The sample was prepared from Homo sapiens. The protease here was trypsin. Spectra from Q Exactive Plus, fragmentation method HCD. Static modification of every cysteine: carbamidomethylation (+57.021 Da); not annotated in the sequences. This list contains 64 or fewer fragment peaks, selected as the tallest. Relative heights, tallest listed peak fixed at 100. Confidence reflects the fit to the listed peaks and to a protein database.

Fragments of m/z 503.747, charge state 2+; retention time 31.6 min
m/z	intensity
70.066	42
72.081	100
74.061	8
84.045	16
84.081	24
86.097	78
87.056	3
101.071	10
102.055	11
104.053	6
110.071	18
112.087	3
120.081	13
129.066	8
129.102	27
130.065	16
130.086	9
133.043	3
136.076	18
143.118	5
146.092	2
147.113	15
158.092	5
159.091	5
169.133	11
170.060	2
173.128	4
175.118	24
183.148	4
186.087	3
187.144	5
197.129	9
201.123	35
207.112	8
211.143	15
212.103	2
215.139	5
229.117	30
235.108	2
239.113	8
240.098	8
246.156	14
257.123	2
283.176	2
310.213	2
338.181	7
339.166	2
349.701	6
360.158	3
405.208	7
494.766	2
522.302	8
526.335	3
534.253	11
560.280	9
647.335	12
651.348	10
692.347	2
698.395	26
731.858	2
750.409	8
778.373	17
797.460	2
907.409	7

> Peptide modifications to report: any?
No.

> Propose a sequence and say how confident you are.
1) VEMLETER - 0.99

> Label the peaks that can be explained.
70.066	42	unknown
72.081	100	immonium V
74.061	8	immonium T
84.045	16	immonium E-18
84.081	24	unknown
86.097	78	immonium L/I
87.056	3	unknown
101.071	10	unknown
102.055	11	immonium E
104.053	6	immonium M
110.071	18	unknown
112.087	3	immonium R-17
120.081	13	unknown
129.066	8	unknown
129.102	27	unknown
130.065	16	unknown
130.086	9	unknown
133.043	3	unknown
136.076	18	unknown
143.118	5	unknown
146.092	2	unknown
147.113	15	unknown
158.092	5	y1-17
159.091	5	unknown
169.133	11	unknown
170.060	2	unknown
173.128	4	unknown
175.118	24	y1
183.148	4	unknown
186.087	3	unknown
187.144	5	unknown
197.129	9	unknown
201.123	35	a2
207.112	8	unknown
211.143	15	unknown
212.103	2	unknown
215.139	5	unknown
229.117	30	b2
235.108	2	unknown
239.113	8	unknown
240.098	8	unknown
246.156	14	unknown
257.123	2	unknown
283.176	2	unknown
310.213	2	unknown
338.181	7	unknown
339.166	2	unknown
349.701	6	unknown
360.158	3	b3
405.208	7	y3
494.766	2	unknown
522.302	8	unknown
526.335	3	unknown
534.253	11	y4
560.280	9	unknown
647.335	12	y5
651.348	10	unknown
692.347	2	unknown
698.395	26	unknown
731.858	2	unknown
750.409	8	unknown
778.373	17	y6
797.460	2	unknown
907.409	7	y7

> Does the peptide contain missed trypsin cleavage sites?
Missed sites: 0.

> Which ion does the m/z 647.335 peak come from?
The peak at m/z 647.335 comes from y5, that is, the last 5 residues (LETER), charge 1+.

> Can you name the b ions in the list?
b2 and b3.

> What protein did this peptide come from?
Nuclear mitotic apparatus protein 1 (NUMA1, Q14980), residues 436 to 443.